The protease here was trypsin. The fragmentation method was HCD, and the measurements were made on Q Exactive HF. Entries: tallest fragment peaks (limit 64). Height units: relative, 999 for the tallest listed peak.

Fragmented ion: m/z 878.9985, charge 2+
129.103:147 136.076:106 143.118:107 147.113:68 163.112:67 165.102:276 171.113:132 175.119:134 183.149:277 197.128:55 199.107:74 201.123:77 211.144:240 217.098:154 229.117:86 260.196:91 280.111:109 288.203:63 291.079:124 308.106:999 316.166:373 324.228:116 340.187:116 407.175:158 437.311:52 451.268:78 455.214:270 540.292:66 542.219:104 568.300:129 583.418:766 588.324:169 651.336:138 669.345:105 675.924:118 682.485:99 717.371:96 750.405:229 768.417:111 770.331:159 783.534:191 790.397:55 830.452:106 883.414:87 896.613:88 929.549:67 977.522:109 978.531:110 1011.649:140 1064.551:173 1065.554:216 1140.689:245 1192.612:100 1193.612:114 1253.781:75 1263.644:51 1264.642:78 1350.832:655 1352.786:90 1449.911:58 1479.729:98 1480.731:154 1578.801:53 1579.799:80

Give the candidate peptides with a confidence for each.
{"FC(cam)VPIEDITVPLILK": 0.99}

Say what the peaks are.
y1 147.11
y2 260.20
y5 583.42
y6 682.49
y7 783.53
y8 896.61
y9 1011.65
y10 1140.69
y11 1253.78
y12 1350.83
y12 2+ 675.92
y13 1449.91
b2 308.11
b3 407.18
y1-H2O 129.10
a2 280.11
internal PLI 324.23
internal PIE 340.19
internal PLIL 437.31
internal PIED 455.21
internal PIEDI 568.30
internal PIEDIT 669.35
Probable second peptide in the scan: VAPTNNDIDIVESAQSFLEHYIR [z=3] - b2 171.11, y1 175.12, y2 288.20, y3 451.27, y4 588.32, y5 717.37, y6 830.45, y7 977.52, y8 1064.55, y9 1192.61, y10 1263.64, y12 1479.73, y13 1578.80